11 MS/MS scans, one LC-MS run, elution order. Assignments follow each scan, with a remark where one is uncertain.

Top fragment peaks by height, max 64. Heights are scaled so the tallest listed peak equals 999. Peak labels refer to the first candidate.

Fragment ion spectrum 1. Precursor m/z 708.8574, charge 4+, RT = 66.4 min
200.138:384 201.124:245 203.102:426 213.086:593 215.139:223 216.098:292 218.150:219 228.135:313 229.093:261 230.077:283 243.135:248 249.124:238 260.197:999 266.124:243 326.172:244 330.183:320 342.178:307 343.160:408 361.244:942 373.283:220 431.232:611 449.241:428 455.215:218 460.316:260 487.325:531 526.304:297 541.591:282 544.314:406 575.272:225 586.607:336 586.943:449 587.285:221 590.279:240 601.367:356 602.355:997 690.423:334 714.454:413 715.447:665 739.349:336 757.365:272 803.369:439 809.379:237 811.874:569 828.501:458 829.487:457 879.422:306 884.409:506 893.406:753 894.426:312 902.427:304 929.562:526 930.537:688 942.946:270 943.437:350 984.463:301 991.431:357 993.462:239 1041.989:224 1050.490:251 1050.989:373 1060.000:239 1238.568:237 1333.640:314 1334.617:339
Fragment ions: y2 at 260.197 | b14-H2O(2+) at 893.406 | y8 at 930.537 | b2-H2O at 213.086 | b13-H2O(2+) at 811.874 | y4 at 487.325 | y7 at 829.487 | a2 at 203.102 | y6 at 714.454 | b17-H2O(2+) at 1050.989 | b8-H2O at 991.431 | y5 at 601.367 | b15-NH3(2+) at 943.437 | b6-H2O at 739.349 | b7 at 894.426 | internal LNN at 342.178 | b14(2+) at 902.427 | b6 at 757.365 | b15-H2O(2+) at 942.946 | b3-H2O at 326.172 | b17(2+) at 1060.000 | b16-H2O(2+) at 993.462 | y3 at 373.283 | b4-H2O at 455.215
Proposed peptide: ETLEFHHDKHHQTYVTN[Deamidated]LNNLIK
Probability: 45%
Close rivals: ETLEFHHDKHHQTYVTNLN[Deamidated]NLIK [35%]; ETLEFHHDKHHQTYVTNLNN[Deamidated]LIK [5%]
The doubt is over which residue is modified.

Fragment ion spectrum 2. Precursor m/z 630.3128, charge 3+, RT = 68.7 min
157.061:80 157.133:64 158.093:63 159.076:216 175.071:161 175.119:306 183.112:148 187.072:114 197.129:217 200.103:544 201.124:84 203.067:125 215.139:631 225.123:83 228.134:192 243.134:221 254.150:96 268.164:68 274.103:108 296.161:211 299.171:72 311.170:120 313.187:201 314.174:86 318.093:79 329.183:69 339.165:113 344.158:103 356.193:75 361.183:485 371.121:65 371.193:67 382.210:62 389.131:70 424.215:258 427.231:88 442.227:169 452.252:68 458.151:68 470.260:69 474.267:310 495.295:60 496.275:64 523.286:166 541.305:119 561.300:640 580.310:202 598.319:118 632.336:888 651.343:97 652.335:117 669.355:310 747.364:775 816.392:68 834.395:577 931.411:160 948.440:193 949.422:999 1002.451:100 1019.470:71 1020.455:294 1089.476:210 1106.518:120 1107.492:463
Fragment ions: y9 at 949.422 | y6 at 632.336 | y7 at 747.364 | y5 at 561.300 | a2 at 215.139 | y8 at 834.395 | internal AQ at 200.103 | y3 at 361.183 | y11 at 1107.492 | b7 at 669.355 | y4 at 474.267 | y1 at 175.119 | y10 at 1020.455 | b4-H2O at 424.215 | b2 at 243.134 | internal SA at 159.076 | b3-H2O at 296.161 | y11-H2O at 1089.476 | b6-H2O at 580.310 | internal IAQ at 313.187 | internal QV at 228.134 | b4 at 442.227 | b5-H2O at 523.286 | internal N[Deamidated]S-CO at 175.071 | y9-H2O at 931.411 | internal IS-H2O at 183.112 | internal N[Deamidated]S at 203.067 | b6 at 598.319 | b7-NH3 at 652.335 | internal AN[Deamidated] at 187.072 | internal SAN[Deamidated] at 274.103 | y3-NH3 at 344.158 | y10-H2O at 1002.451 | b7-H2O at 651.343 | b3 at 314.174 | internal IS at 201.124 | b2-H2O at 225.123 | internal N[Deamidated]SD at 318.093 | internal AQVG at 356.193 | internal AQV at 299.171 | internal AN[Deamidated]SD at 389.131 | internal GAIS at 329.183 | y8-H2O at 816.392 | y1-NH3 at 158.093
Proposed peptide: EIAQVGAISAN[Deamidated]SDASIGER
Probability: 95%
Close rivals: nothing close
Molecular formula: C77H129N23O32 | Calculated monoisotopic mass: 1887.9174 Da | Backbone bonds with an ion: 15 of 18

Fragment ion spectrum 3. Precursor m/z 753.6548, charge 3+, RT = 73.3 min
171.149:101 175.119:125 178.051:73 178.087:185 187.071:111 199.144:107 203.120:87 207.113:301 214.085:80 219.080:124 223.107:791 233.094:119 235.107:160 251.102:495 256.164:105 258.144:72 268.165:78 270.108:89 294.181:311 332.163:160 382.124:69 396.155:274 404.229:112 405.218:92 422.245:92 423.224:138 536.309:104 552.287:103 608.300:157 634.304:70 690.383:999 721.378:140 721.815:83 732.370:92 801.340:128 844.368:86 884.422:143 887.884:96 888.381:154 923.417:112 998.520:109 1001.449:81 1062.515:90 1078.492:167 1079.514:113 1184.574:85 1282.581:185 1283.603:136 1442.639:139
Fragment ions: a2 at 223.107 | b2 at 251.102 | y2 at 294.181 | internal YA-CO at 207.113 | b3-H2O at 396.155 | y11 at 1282.581 | y9 at 1078.492 | internal YA at 235.107 | y5 at 608.300 | y16(2+) iso1 at 888.381 | y7 at 884.422 | y6 at 721.378 | y12 at 1442.639 | b2-H2O at 233.094 | y3-H2O at 404.229 | internal GE at 187.071 | y16(2+) at 887.884 | y3 at 422.245 | y3-NH3 at 405.218 | y15(2+) at 844.368 | y12(2+) at 721.815
Proposed peptide: YSYASSGTC[Carbamidomethyl]GFGHM[Dioxidation]LGEQFK
Probability: 90%
Close rivals: nothing close
Molecular formula: C98H139N25O33S2 | Calculated monoisotopic mass: 2257.9409 Da | Backbone bonds with an ion: 11 of 19

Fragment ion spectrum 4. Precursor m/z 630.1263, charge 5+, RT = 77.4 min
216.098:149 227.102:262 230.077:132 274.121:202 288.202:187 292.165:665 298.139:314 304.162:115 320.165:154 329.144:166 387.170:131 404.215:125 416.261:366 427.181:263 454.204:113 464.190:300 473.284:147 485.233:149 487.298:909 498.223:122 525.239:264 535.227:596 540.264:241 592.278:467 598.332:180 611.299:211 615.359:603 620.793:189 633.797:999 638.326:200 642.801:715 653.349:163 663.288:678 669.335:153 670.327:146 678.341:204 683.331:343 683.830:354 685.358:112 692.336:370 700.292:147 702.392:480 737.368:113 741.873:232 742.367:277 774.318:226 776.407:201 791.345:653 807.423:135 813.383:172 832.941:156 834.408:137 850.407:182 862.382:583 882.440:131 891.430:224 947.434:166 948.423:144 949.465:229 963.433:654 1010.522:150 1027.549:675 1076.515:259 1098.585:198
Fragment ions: b11-H2O(2+) at 633.797 | y4 at 487.298 | b11(2+) at 642.801 | y9 at 1027.549 | a2 at 292.165 | y5 at 615.359 | y6 at 702.392 | b10(2+) at 592.278 | b12(2+) at 692.336 | y3 at 416.261 | b12-NH3(2+) at 683.830 | b12-H2O(2+) at 683.331 | b13(2+) at 741.873 | y14(2+) at 776.407 | y10 at 1098.585 | y2 at 288.202 | y5-NH3 at 598.332 | y15(2+) at 832.941 | b2 at 320.165 | y9-NH3 at 1010.522 | b8(2+) at 485.233 | internal SQ at 216.098 | internal STQH at 454.204 | y6-NH3 at 685.358
Proposed peptide: [Carbamidomethyl]-YVDGRPHSVDTVVLSTQHAPDISQAQIR
Probability: 60%
Close rivals: YVDGRPH[Carbamidomethyl]SVDTVVLSTQHAPDISQAQIR [10%]; something unlisted [30%]
The doubt is over which residue is modified.

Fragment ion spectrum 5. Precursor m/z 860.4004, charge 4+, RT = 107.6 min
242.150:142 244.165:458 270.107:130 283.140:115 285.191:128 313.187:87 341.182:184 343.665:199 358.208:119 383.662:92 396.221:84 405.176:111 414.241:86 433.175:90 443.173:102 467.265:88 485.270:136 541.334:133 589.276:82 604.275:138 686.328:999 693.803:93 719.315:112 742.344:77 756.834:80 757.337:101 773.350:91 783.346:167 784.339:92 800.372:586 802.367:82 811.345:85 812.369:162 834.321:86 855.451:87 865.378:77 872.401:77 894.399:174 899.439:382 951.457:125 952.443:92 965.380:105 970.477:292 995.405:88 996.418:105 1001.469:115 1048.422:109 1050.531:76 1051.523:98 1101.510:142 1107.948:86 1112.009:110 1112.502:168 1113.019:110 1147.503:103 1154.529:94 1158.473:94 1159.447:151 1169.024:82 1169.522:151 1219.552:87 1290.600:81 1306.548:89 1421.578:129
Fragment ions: y2 at 244.165 | y5 at 604.275 | b6 at 485.270 | a4 at 285.191 | y6 at 719.315 | y8 at 965.380 | b6-H2O at 467.265 | b9 at 855.451 | b4 at 313.187 | y20(2+) at 1107.948 | y7 at 834.321 | b5 at 414.241 | b5-H2O at 396.221
Proposed peptide: AGALTAIEQINAAGGANGNK[Carboxymethyl]FEAVM[Oxidation]MDDAC[Carbamidomethyl]EPK
Probability: 30%
Close rivals: something unlisted [70%]

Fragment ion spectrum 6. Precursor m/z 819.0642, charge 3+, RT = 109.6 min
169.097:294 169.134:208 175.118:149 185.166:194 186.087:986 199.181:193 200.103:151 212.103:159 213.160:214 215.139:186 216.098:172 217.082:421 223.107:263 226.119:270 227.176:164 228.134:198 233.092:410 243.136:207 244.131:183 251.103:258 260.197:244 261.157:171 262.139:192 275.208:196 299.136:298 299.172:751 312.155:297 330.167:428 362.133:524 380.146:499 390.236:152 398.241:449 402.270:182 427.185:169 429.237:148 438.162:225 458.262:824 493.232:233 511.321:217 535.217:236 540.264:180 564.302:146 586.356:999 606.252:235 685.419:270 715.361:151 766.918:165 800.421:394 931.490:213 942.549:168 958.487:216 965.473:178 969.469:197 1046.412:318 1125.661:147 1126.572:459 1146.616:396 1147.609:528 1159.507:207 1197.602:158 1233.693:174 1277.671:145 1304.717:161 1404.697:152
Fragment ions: y11 at 1126.572 | y7 at 800.421 | b9 at 1046.412 | b5-H2O at 535.217 | b6-H2O at 606.252 | b4-H2O at 438.162 | y9 at 958.487 | b10 at 1159.507 | y2-NH3 at 244.131 | y2 at 261.157 | y12 at 1197.602
Proposed peptide: EPNDPAW[Oxidation]YGLVAPAGTPDDVINK
Probability: 40%
Close rivals: something unlisted [60%]

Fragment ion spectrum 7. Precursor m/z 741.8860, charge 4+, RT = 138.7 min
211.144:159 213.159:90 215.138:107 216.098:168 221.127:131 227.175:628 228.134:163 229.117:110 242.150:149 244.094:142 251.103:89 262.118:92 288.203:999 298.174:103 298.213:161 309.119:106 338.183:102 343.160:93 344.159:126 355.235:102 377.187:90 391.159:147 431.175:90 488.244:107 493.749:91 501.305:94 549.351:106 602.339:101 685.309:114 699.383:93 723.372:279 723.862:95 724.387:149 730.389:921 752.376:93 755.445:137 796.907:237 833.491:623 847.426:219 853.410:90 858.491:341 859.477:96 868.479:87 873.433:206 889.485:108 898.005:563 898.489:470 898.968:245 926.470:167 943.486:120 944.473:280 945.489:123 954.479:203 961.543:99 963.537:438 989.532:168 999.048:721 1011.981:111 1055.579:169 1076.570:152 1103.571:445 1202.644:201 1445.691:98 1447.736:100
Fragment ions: y2 at 288.203 | y6 at 730.389 | b2 at 227.175 | y9 at 1103.571 | y7 at 858.491 | b9 at 944.473 | y12(2+) at 723.372 | y13(2+) at 796.907 | y14(2+) at 847.426 | b8 at 873.433 | y16(2+) at 954.479 | y10 at 1202.644 | y8 at 989.532 | internal QS at 216.098 | b9-H2O at 926.470 | internal AIL at 298.213 | internal IQ at 242.150 | internal FNE at 391.159 | internal NE at 244.094 | internal QSQ at 344.159 | y16-H2O(2+) at 945.489 | internal EV at 229.117 | internal LT at 215.138 | b3 at 355.235 | internal NEV at 343.160 | internal FN at 262.118
Proposed peptide: LIQSQSTN[Deamidated]AILTTFNEVNMKPVMDLR
Probability: 75%
Close rivals: LIQSQ[Deamidated]STNAILTTFNEVNMKPVMDLR [10%]; something unlisted [15%]

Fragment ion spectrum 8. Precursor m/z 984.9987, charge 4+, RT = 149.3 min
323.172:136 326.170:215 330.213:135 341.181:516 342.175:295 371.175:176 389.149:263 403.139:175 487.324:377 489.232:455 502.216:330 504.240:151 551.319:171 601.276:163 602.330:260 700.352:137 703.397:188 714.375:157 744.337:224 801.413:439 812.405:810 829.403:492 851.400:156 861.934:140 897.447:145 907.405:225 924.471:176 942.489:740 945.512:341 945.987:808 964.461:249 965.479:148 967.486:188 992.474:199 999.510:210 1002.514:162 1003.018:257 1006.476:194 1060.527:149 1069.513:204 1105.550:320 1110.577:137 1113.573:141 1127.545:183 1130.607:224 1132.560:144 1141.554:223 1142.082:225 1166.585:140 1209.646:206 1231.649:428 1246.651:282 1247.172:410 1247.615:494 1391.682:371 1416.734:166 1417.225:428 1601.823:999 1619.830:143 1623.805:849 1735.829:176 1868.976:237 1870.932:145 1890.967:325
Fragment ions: -
Proposed peptide: no confident match

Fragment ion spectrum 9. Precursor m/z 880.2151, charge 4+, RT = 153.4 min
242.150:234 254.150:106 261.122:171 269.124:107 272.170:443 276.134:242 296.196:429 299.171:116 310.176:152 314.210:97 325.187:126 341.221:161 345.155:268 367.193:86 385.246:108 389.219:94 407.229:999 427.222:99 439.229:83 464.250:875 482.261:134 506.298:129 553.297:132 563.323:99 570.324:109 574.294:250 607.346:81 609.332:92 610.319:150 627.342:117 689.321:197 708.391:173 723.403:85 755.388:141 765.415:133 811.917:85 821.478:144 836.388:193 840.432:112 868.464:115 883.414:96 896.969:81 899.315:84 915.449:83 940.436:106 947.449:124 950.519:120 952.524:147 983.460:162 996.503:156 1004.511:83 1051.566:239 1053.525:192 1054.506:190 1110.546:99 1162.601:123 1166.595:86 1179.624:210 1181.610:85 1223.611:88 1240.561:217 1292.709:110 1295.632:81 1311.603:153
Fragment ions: y3 at 407.229 | b3-H2O at 296.196 | y9 at 1051.566 | internal AGI at 242.150 | y10 at 1179.624 | y6 at 708.391 | y2 at 310.176 | b7-NH3 at 610.319 | y7 at 821.478 | b5-NH3 at 482.261 | b6-NH3 at 553.297 | y4 at 506.298 | y10-NH3 at 1162.601 | y8 at 950.519 | b7 at 627.342 | internal LAN at 299.171 | b17(2+) at 840.432 | y11 at 1292.709 | b6 at 570.324 | b4 at 385.246 | b3 at 314.210 | y3-H2O at 389.219 | b7-H2O at 609.332 | b8-NH3 at 723.403 | b18(2+) at 896.969 | y5 at 607.346
Proposed peptide: LSLANAGIGSASH[Carbamidomethyl]LC[Carbamidomethyl]GLLFQSAIQTELTTVPYK
Probability: 60%
Close rivals: something unlisted [40%]

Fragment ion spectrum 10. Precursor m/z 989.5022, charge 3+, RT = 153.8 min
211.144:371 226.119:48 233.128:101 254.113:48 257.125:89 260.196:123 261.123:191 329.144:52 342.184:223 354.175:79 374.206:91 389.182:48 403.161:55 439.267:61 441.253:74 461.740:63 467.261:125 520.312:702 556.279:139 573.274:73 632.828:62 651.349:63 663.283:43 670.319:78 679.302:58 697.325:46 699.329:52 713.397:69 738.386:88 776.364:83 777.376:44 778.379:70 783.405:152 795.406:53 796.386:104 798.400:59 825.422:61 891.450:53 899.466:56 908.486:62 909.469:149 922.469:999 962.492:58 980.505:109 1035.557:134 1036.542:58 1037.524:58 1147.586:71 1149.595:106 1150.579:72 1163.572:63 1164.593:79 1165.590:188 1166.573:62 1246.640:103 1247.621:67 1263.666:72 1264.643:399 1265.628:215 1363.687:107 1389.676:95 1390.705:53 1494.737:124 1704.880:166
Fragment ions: -
Proposed peptide: unidentified

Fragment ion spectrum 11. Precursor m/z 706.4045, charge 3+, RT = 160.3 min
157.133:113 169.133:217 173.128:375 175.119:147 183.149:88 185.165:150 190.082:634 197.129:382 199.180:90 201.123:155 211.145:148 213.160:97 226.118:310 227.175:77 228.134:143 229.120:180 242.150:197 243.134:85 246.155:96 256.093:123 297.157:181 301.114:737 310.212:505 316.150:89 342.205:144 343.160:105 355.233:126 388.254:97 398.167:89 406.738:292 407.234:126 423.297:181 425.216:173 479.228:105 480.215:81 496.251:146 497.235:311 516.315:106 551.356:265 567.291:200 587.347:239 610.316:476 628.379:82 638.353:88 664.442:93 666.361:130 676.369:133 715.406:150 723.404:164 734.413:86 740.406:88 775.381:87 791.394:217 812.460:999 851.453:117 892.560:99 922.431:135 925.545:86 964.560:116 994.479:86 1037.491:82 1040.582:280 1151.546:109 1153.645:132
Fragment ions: y8 at 812.460 | b2 at 301.114 | internal PVI at 310.212 | b5 at 610.316 | b4 at 497.235 | y8(2+) at 406.738 | y10 at 1040.582 | internal PVILQ at 551.356 | y6 at 587.347 | internal PQAQAA at 567.291 | internal AAV at 242.150 | internal PQA at 297.157 | internal PVIL at 423.297 | internal PQAQ at 425.216 | b6 at 723.404 | y7 at 715.406 | internal PQAQA at 496.251 | internal LLD at 342.205 | y11 at 1153.645 | internal ILQ at 355.233 | b7 at 851.453 | b8 at 964.560 | y5 at 516.315 | b4-H2O at 479.228 | y4 at 388.254 | internal PVILQL at 664.442 | b3 at 398.167 | y9 at 925.545 | b4-NH3 at 480.215
Proposed peptide: [Carbamidomethyl]-DQPVILQLLDLPQAQAAVK
Probability: 70%
Close rivals: something unlisted [30%]

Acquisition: Species of origin: Cupriavidus metallidurans CH34. Ultrasonication, ultracentrifugation into soluble and membrane fractions, SP3 digestion with trypsin/Lys-C, C18 cleanup; 180 min nanoLC gradient, Orbitrap Exploris 480 with FAIMS, label-free. Recorded for this sample: medium: Tris-buffered mineral salt medium with sodium gluconate. The proteins had been digested by trypsin. Instrument: Orbitrap Exploris 480 (fragmentation by HCD).